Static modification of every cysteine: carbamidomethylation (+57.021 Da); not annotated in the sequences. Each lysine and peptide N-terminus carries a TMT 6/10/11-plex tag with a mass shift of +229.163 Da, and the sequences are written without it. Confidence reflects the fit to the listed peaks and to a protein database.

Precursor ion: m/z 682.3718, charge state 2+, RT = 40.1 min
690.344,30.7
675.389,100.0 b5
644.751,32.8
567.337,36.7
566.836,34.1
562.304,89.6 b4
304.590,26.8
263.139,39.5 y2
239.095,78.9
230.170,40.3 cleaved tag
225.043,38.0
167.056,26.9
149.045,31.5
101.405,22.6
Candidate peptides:
  STGSIVAQQPF | 70%

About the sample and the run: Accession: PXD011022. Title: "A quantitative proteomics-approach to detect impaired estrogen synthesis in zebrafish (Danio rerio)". The sample was taken from Danio rerio. Peptides were produced with trypsin as the protease. Measured on Q Exactive.